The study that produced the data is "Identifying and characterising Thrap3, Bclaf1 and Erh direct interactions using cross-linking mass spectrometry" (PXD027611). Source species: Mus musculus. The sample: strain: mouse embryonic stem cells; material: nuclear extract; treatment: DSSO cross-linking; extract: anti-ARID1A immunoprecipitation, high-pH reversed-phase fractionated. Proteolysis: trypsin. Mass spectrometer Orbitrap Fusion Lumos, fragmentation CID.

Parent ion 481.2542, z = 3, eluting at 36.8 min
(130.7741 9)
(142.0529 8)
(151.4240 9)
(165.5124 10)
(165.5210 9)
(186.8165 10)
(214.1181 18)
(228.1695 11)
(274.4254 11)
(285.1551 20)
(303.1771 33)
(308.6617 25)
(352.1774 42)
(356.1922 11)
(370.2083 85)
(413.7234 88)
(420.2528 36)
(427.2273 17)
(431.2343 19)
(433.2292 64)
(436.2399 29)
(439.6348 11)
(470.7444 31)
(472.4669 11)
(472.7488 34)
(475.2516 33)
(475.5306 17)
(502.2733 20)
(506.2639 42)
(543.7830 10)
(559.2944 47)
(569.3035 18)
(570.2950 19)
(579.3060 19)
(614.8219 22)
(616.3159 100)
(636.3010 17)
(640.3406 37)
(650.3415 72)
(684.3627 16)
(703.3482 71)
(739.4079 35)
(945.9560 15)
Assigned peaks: {"616.3159": "y6", "650.3415": "y15++", "703.3482": "y7", "559.2944": "y5", "352.1774": "y7++", "640.3406": "b9", "739.4079": "b10", "472.7488": "y10++", "303.1771": "y2", "475.2516": "prec-H2O+++", "308.6617": "y6++", "614.8219": "y14++", "285.1551": "b4", "502.2733": "y4", "570.2950": "y13-H2O++", "431.2343": "y3", "579.3060": "y13++", "214.1181": "b3", "569.3035": "b8", "427.2273": "b6", "356.1922": "b5", "543.7830": "y12++"}
What it could be:
1. AAAAAAAAAVSGGAQQR | 99%
Elemental formula: C58H100N22O21
Monoisotopic mass: 1440.7433 Da
Explained intensity: 57%
Bond coverage: 14 of 16
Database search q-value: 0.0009
Protein: AT-rich interactive domain-containing protein 1A (Arid1a, A2BH40)
Measured neutral mass: 1440.741 Da
Termini: one end was not made by the enzyme